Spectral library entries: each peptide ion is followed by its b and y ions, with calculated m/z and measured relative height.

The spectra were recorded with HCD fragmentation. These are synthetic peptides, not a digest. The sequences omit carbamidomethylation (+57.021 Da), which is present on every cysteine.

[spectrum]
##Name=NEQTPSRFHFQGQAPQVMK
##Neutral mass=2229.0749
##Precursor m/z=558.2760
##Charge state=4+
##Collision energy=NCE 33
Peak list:
- 147.113; 67 <y1>
- 244.093; 13 <b2>
- 278.153; 37 <y2>
- 301.670; 45 <y5(2+)>
- 377.222; 19 <y3>
- 505.280; 6 <y4>
- 549.260; 30 <b9(2+)>
- 586.635; 16 <y15(3+)>
- 602.333; 100 <y5>
- 620.318; 22 <y16(3+)>
- 651.650; 16 <b17(3+)>
- 673.370; 25 <y6>
- 709.356; 26 <y12(2+)>
- 715.334; 16 <b12(2+)>
- 787.406; 12 <y13(2+)>
- 858.450; 32 <y8>
- 879.449; 43 <y15(2+)>
- 929.973; 6 <y16(2+)>
- 986.509; 7 <y9>

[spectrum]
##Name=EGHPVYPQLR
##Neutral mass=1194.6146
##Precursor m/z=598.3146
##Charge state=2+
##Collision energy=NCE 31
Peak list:
- 175.119; 7 <y1>
- 187.071; 5 <b2>
- 324.130; 53 <b3>
- 436.753; 10 <y7(2+)>
- 505.283; 17 <y8(2+)>
- 513.314; 13 <y4>
- 520.251; 5 <b5>
- 533.793; 3 <y9(2+)>
- 676.378; 13 <y5>
- 683.315; 5 <b6>
- 775.446; 6 <y6>
- 872.499; 100 <y7>

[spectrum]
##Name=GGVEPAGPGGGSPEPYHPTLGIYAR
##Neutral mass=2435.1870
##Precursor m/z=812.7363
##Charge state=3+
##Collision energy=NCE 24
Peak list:
- 175.119; 1 <y1>
- 214.119; 20 <b3>
- 343.161; 20 <b4>
- 409.219; 1 <y3>
- 440.214; 3 <b5>
- 445.758; 3 <y8(2+)>
- 511.251; 11 <b6>
- 514.288; 5 <y9(2+)>
- 568.273; 19 <b7>
- 579.325; 2 <y5>
- 644.346; 13 <y11(2+)>
- 665.325; 1 <b8>
- 692.409; 1 <y6>
- 708.867; 1 <y12(2+)>
- 722.347; 2 <b9>
- 757.394; 11 <y13(2+)>
- 773.850; 5 <b17(2+)>
- 779.368; 1 <b10>
- 793.457; 1 <y7>
- 800.910; 4 <y14(2+)>
- 829.420; 8 <y15(2+)>
- 836.390; 1 <b11>
- 857.931; 10 <y16(2+)>
- 886.442; 8 <y17(2+)>
- 890.509; 24 <y8>
- 923.422; 2 <b12>
- 934.968; 58 <y18(2+)>
- 963.479; 41 <y19(2+)>
- 998.997; 14 <y20(2+)>
- 1027.568; 2 <y9>
- 1047.524; 100 <y21(2+)>
- 1112.045; 4 <y22(2+)>
- 1149.517; 2 <b14>
- 1287.684; 4 <y11>
- 1409.633; 1 <b16>
- 1513.780; 2 <y13>
- 1546.692; 1 <b17>

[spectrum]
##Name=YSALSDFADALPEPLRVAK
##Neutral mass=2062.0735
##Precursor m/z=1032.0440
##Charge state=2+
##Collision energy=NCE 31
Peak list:
- 147.113; 2 <y1>
- 218.150; 2 <y2>
- 251.103; 5 <b2>
- 317.218; 2 <y3>
- 322.140; 13 <b3>
- 435.224; 5 <b4>
- 473.319; 3 <y4>
- 522.256; 2 <b5>
- 637.283; 5 <b6>
- 683.456; 25 <y6>
- 713.906; 3 <y13(2+)>
- 771.420; 2 <y14(2+)>
- 784.351; 2 <b7>
- 812.499; 3 <y7>
- 814.936; 7 <y15(2+)>
- 855.388; 2 <b8>
- 871.478; 7 <y16(2+)>
- 906.996; 7 <y17(2+)>
- 909.552; 100 <y8>
- 923.473; 1 <b17(2+)>
- 950.512; 6 <y18(2+)>
- 958.991; 1 <b18(2+)>
- 970.415; 6 <b9>
- 1022.636; 22 <y9>
- 1041.452; 7 <b10>
- 1093.673; 28 <y10>
- 1154.536; 3 <b11>
- 1208.700; 25 <y11>
- 1279.737; 25 <y12>
- 1380.632; 1 <b13>
- 1426.805; 20 <y13>
- 1541.832; 14 <y14>
- 1628.864; 25 <y15>
- 1741.948; 3 <y16>
- 1812.985; 2 <y17>
- 1916.975; 1 <b18>

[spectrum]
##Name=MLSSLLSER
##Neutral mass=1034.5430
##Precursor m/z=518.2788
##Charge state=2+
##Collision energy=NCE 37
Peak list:
- 175.119; 17 <y1>
- 245.132; 14 <b2>
- 304.162; 2 <y2>
- 332.164; 3 <b3>
- 391.194; 11 <y3>
- 504.278; 19 <y4>
- 617.362; 10 <y5>
- 704.394; 20 <y6>
- 791.426; 100 <y7>
- 904.510; 20 <y8>

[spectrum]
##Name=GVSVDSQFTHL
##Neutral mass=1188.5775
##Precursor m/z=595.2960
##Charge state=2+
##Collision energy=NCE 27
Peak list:
- 132.102; 2 <y1>
- 157.097; 25 <b2>
- 244.129; 19 <b3>
- 269.161; 14 <y2>
- 343.198; 2 <b4>
- 370.208; 9 <y3>
- 424.201; 2 <y7(2+)>
- 458.225; 2 <b5>
- 473.735; 1 <y8(2+)>
- 517.277; 16 <y4>
- 645.336; 7 <y5>
- 732.367; 28 <y6>
- 847.394; 100 <y7>
- 946.463; 24 <y8>
- 1033.495; 64 <y9>

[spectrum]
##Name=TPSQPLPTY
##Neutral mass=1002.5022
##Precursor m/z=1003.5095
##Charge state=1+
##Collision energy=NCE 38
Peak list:
- 182.081; 5 <y1>
- 199.108; 100 <b2>
- 283.129; 40 <y2>
- 286.140; 18 <b3>
- 380.182; 94 <y3>
- 414.198; 51 <b4>
- 511.251; 11 <b5>
- 590.318; 3 <y5>
- 624.335; 3 <b6>
- 718.377; 1 <y6>

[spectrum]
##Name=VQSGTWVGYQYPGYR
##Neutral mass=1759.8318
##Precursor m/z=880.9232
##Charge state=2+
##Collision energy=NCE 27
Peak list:
- 175.119; 4 <y1>
- 228.134; 31 <b2>
- 315.166; 7 <b3>
- 338.182; 1 <y2>
- 372.188; 1 <b4>
- 395.204; 3 <y3>
- 473.235; 4 <b5>
- 492.257; 50 <y4>
- 644.809; 1 <y10(2+)>
- 655.320; 20 <y5>
- 659.315; 10 <b6>
- 758.383; 9 <b7>
- 767.360; 3 <y13(2+)>
- 783.378; 15 <y6>
- 815.405; 1 <b8>
- 831.389; 2 <y14(2+)>
- 946.442; 13 <y7>
- 978.468; 2 <b9>
- 1003.463; 100 <y8>
- 1102.532; 40 <y9>
- 1106.526; 2 <b10>
- 1269.590; 3 <b11>
- 1288.611; 21 <y10>
- 1389.659; 5 <y11>
- 1446.680; 8 <y12>
- 1533.712; 31 <y13>

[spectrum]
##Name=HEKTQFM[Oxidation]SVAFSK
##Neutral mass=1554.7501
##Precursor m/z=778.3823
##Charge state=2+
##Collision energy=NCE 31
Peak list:
- 147.113; 18 <y1>
- 234.145; 43 <y2>
- 267.109; 100 <b2>
- 381.213; 46 <y3>
- 395.204; 15 <b3>
- 452.250; 34 <y4>
- 496.251; 7 <b4>
- 588.279; 6 <b10(2+)>
- 624.310; 12 <b5>
- 638.351; 7 <y6>
- 645.332; 17 <y11(2+)>
- 705.330; 5 <b12(2+)>
- 709.853; 18 <y12(2+)>
- 771.378; 7 <b6>
- 785.386; 6 <y7>
- 918.414; 7 <b7>
- 932.455; 9 <y8>
- 1060.513; 7 <y9>
- 1104.514; 9 <b9>
- 1161.561; 22 <y10>
- 1175.551; 13 <b10>
- 1289.656; 34 <y11>
- 1322.620; 7 <b11>

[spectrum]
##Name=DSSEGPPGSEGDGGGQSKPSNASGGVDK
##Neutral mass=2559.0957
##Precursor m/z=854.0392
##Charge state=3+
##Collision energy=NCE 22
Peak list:
- 147.113; 4 <y1>
- 203.066; 22 <b2>
- 262.140; 6 <y2>
- 290.098; 17 <b3>
- 418.230; 2 <y4>
- 419.141; 54 <b4>
- 466.228; 7 <y10(2+)>
- 475.251; 4 <y5>
- 476.162; 81 <b5>
- 530.275; 5 <y11(2+)>
- 562.283; 4 <y6>
- 573.215; 19 <b6>
- 573.791; 5 <y12(2+)>
- 633.320; 3 <y7>
- 637.820; 2 <y13(2+)>
- 666.331; 2 <y14(2+)>
- 670.268; 9 <b7>
- 694.842; 4 <y15(2+)>
- 723.353; 16 <y16(2+)>
- 727.289; 8 <b8>
- 747.363; 2 <y8>
- 780.866; 5 <y17(2+)>
- 809.377; 31 <y18(2+)>
- 814.321; 7 <b9>
- 815.335; 8 <b18(2+)>
- 873.898; 21 <y19(2+)>
- 917.414; 18 <y20(2+)>
- 931.448; 29 <y10>
- 943.364; 7 <b10>
- 945.925; 21 <y21(2+)>
- 994.451; 54 <y22(2+)>
- 1000.385; 2 <b11>
- 1042.978; 100 <y23(2+)>
- 1071.488; 88 <y24(2+)>
- 1179.526; 3 <y26(2+)>
- 1445.698; 3 <y16>
- 1501.567; 2 <b17>

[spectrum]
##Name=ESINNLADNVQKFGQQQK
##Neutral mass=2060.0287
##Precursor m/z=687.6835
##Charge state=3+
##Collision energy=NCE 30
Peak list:
- 147.113; 23 <y1>
- 432.240; 11 <y7(2+)>
- 588.310; 26 <y5>
- 602.825; 23 <y10(2+)>
- 695.857; 100 <y12(2+)>
- 735.378; 31 <y6>
- 752.399; 42 <y13(2+)>
- 809.421; 47 <y14(2+)>
- 863.473; 24 <y7>
- 866.442; 23 <y15(2+)>
- 991.532; 16 <y8>
- 1390.707; 15 <y12>

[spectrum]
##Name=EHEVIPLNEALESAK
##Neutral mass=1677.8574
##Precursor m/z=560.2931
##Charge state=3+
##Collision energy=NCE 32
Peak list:
- 147.113; 23 <y1>
- 218.150; 8 <y2>
- 267.109; 11 <b2>
- 305.182; 12 <y3>
- 353.182; 12 <b6(2+)>
- 396.151; 19 <b3>
- 434.225; 16 <y4>
- 495.220; 43 <b4>
- 547.309; 24 <y5>
- 608.304; 100 <b5>
- 618.346; 30 <y6>
- 705.357; 13 <b6>
- 747.388; 25 <y7>
- 766.883; 16 <b14(2+)>
- 861.431; 50 <y8>
- 974.515; 8 <y9>

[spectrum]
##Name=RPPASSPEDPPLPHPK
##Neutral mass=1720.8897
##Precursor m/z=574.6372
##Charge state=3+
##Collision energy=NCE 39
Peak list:
- 147.113; 17 <y1>
- 244.166; 79 <y2>
- 254.161; 9 <b2>
- 255.145; 4 <b5(2+)>
- 298.661; 6 <b6(2+)>
- 344.711; 12 <y6(2+)>
- 347.188; 7 <b7(2+)>
- 381.224; 11 <y3>
- 393.237; 39 <y7(2+)>
- 411.709; 2 <b8(2+)>
- 422.251; 11 <b4>
- 469.222; 2 <b9(2+)>
- 478.277; 71 <y4>
- 509.283; 16 <b5>
- 517.749; 3 <b10(2+)>
- 591.361; 10 <y5>
- 596.315; 87 <b6>
- 688.414; 78 <y6>
- 785.467; 83 <y7>
- 822.410; 26 <b8>
- 900.494; 3 <y8>
- 937.437; 100 <b9>
- 1029.536; 1 <y9>
- 1034.490; 2 <b10>